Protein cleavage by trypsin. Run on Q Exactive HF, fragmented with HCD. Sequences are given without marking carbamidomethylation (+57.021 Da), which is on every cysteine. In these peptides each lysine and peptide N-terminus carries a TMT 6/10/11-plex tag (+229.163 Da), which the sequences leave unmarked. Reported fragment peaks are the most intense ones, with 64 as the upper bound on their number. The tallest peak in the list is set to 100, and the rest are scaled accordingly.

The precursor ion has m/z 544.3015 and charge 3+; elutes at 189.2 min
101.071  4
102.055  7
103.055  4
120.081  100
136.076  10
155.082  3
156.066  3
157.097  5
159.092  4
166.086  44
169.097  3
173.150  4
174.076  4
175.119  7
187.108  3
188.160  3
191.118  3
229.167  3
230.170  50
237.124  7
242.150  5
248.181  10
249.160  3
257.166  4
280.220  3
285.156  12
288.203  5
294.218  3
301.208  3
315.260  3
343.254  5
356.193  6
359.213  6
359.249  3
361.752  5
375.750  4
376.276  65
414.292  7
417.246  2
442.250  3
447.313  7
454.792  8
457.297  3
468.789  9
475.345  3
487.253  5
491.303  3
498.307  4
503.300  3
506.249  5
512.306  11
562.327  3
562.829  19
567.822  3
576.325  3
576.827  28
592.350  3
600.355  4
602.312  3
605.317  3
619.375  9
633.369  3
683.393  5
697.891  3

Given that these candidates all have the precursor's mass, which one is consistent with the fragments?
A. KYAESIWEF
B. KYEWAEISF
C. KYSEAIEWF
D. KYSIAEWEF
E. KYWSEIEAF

E

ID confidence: confident
Matched peaks: 166.086 [y1 +F] | 237.124 [y2 +A] | 294.218 [b1(2+) +K] | 375.750 [b2(2+) +Y] | 468.789 [b3(2+) +W] | 512.306 [b4(2+) +S] | 576.827 [b5(2+) +E] | 633.369 [b6(2+) +I] | 697.891 [b7(2+) +E] | 503.300 [b4-18(2+)] | 567.822 [b5-18(2+)] | 102.055 [imm E] | 120.081 [imm F] | 136.076 [imm Y] | 159.092 [imm W] | 230.170 [intact tag]